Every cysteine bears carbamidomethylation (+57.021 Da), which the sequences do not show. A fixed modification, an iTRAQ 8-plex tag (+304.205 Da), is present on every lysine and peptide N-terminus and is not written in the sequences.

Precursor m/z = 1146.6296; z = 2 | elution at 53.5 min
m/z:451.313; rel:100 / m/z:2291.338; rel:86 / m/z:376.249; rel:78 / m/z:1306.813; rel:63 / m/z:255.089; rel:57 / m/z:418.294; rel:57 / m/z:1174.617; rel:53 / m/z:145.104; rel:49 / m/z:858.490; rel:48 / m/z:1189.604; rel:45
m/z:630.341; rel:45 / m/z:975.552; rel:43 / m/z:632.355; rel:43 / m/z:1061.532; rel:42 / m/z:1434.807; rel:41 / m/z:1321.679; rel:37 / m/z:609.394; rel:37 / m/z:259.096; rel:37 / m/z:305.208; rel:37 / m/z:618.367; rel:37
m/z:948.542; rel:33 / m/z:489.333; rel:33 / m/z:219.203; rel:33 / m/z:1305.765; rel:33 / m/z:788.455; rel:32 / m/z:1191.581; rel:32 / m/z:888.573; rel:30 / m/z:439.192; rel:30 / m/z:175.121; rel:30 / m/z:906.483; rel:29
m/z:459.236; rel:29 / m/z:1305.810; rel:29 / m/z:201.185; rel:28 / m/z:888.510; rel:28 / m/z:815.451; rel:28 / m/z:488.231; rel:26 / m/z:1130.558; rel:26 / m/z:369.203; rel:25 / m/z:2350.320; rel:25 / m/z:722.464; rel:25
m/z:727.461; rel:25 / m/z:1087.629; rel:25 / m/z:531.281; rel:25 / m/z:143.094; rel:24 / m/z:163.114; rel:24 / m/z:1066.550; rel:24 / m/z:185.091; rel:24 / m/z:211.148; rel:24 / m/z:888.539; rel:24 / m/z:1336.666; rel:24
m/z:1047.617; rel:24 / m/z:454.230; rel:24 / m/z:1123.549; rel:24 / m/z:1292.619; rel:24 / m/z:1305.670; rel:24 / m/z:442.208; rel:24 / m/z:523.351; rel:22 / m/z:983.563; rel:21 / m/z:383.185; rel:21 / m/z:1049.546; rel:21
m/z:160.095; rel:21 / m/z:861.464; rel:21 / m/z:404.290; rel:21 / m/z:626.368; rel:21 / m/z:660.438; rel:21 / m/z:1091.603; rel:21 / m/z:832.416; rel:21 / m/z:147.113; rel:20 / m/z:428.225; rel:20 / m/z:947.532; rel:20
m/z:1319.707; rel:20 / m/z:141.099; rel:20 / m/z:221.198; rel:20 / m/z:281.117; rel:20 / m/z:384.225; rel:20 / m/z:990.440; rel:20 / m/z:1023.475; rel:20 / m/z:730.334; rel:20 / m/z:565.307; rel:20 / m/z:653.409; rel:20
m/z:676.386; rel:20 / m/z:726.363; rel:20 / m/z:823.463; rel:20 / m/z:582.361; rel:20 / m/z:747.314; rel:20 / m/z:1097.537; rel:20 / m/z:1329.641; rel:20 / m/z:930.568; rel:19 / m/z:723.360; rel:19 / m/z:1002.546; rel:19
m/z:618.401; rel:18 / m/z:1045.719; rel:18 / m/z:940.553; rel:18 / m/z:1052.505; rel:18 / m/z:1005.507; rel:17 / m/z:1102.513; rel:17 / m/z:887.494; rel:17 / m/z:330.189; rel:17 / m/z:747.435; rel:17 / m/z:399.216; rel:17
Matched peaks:
451.313  y1 +K
727.461  y3 +LY
858.490  y4 +M
376.249  b1 +A
489.333  b2 +I
618.367  b3 +E
861.464  b5 +EN
1061.532  b7 +EA
1174.617  b8 +L
1321.679  b9 +F
1434.807  b10 +L
305.208  tag ion
Suggested sequence: AIEENEALFLMLYK (confident)
PTMs: only the fixed ones
Calculated monoisotopic mass: 2291.2697 Da
Precursor error: -10.9 ppm
Explained intensity: 19%
Backbone bonds with an ion: 10 of 13
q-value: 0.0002
Observed mass: 2291.245 Da
Stretches of unproven order: E4-N5, E6-A7, L12-Y13

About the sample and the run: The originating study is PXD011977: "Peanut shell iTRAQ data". Sample source (organism): Arachis hypogaea. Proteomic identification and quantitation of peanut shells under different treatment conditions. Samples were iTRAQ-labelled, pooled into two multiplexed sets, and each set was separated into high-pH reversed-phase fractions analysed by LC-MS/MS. Sample details: run type: fraction series; material: shell; extract: high-pH reversed-phase peptide fraction; itraq channels: mixed treatment conditions. The proteins were cleaved with trypsin. The peptides were measured on TripleTOF 5600.